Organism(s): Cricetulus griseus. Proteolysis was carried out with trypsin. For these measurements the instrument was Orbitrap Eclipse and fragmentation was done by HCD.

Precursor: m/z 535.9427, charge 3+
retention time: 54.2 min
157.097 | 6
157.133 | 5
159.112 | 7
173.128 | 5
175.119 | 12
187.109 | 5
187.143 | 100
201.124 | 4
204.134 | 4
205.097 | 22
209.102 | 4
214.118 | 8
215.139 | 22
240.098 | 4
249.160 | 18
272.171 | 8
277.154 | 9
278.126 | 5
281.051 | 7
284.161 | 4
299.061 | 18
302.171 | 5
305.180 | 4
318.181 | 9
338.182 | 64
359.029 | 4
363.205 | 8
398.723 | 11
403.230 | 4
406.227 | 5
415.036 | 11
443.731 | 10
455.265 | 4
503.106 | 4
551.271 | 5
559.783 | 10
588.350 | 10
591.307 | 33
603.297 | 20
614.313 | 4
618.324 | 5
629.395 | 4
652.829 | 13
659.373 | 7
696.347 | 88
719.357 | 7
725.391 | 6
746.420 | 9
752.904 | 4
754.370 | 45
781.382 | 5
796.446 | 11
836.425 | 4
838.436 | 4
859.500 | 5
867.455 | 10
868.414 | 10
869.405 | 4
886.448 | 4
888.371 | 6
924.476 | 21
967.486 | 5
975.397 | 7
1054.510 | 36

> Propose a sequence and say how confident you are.
#1 TLSVSPSVERPDYR (firm, 99%)

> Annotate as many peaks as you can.
y1 (175.119), y2 (338.182), y9(2+) (559.783), y10(2+) (603.297), y11(2+) (652.829), y12(2+) (696.347), b2 (215.139), b3 (302.171), y9-NH3(2+) (551.271), b3-H2O (284.161), a2 (187.143), SV-CO internal (159.112), LS-CO internal (173.128), SV internal (187.109), LS internal (201.124)

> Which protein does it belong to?
Methionine synthase (Mtr, G3HWD4), residues 139 to 152.

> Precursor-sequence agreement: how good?
m/z (calc) = 535.9459; error = -5.9 ppm.

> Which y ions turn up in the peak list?
y1, y2, y9, y10, y11 and y12.

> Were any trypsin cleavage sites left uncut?
There are none.